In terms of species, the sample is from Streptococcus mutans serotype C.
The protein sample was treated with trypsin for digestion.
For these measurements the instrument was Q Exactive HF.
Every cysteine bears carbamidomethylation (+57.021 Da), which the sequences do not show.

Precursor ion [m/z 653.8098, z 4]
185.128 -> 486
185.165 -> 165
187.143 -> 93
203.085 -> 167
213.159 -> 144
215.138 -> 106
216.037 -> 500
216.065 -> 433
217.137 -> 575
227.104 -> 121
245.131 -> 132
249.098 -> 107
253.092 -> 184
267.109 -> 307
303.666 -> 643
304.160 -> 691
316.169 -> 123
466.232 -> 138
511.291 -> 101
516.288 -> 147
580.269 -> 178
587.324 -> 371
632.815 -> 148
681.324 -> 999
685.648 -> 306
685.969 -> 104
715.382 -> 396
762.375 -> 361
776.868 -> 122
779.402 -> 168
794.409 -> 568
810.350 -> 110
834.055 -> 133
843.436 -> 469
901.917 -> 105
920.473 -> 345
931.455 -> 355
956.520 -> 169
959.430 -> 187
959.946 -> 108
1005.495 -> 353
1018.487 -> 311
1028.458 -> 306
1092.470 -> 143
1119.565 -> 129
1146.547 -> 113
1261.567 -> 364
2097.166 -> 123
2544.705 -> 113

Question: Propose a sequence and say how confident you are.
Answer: IAMIEHDSYYKDQSHLTFEER
Reliability: high, 99%
Close rivals: n/a

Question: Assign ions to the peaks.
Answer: 185.128: b2; 304.160: y2; 316.169: b3; 466.232: y7++; 580.269: y4; 681.324: y5; 685.648: y16+++; 776.868: y12++; 794.409: y6; 901.917: y14++; 931.455: y7; 959.430: y15++; 1018.487: y8; 1092.470: y17++; 1146.547: y9; 1261.567: y10

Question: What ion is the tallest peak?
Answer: Ion: y5. m/z: 681.324. Corresponds to the last 5 residues (TFEER), charge 1+.

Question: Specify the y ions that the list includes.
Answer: y2, y4, y5, y6, y7, y8, y9, y10, y12, y14, y15, y16 and y17.

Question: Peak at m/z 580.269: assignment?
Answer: The annotation at m/z 580.269 is y4, which stands for the last 4 residues (FEER), charge 1+.